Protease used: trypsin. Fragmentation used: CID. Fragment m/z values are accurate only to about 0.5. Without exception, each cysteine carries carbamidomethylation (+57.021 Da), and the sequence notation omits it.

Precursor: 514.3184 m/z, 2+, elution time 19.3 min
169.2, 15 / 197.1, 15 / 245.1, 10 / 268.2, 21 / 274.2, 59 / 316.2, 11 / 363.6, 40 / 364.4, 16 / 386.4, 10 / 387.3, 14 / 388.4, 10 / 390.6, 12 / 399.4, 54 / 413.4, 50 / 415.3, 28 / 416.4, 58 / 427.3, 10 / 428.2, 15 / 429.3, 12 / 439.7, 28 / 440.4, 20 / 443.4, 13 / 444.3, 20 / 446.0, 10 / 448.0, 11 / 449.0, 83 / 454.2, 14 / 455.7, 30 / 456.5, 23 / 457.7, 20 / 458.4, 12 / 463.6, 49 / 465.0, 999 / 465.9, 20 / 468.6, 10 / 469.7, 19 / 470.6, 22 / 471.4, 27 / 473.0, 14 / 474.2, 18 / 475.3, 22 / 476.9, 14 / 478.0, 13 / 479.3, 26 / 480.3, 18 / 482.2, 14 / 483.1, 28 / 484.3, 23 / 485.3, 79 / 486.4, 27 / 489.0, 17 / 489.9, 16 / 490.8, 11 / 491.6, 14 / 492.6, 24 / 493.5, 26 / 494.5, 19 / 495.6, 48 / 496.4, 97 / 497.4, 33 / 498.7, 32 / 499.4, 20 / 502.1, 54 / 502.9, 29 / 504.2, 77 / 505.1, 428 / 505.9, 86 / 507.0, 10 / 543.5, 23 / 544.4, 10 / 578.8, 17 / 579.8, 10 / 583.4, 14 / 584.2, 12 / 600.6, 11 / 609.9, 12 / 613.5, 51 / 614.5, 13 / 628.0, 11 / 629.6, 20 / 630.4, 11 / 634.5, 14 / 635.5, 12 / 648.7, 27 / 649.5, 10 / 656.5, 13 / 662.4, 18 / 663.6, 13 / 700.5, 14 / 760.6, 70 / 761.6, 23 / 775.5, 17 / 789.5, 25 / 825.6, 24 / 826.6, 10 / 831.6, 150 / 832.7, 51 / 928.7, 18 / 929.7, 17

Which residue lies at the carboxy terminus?
Leucine or isoleucine (L/I).

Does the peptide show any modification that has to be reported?
Negative.

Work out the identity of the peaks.
485.3 y5, 613.5 y6 +K, 760.6 y7 +F, 831.6 y8 +A, 416.4 y8^2+, 465.0 y9^2+ +P, 268.2 b3 +VPA, 415.3 b4 +F, 543.5 b5 +K, 825.6 b8 +PGK, 449.0 b9^2+ +A, 505.1 parent-18^2+, 486.4 y5 iso1, 544.4 b5 iso1, 614.5 y6 iso1, 761.6 y7 iso1, 826.6 b8 iso1, 832.7 y8 iso1

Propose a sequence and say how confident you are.
1. VPAFKPGKAL, 99%

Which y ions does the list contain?
y5, y6, y7, y8 and y9.

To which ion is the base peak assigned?
The signal at m/z 465.0 is annotated y9^2+: the last 9 residues (PAFKPGKAL), charge 2+.

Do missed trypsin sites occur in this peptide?
1: after K8.

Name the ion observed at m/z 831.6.
That's y8 at m/z 831.6, in other words the last 8 residues (AFKPGKAL), charge 1+.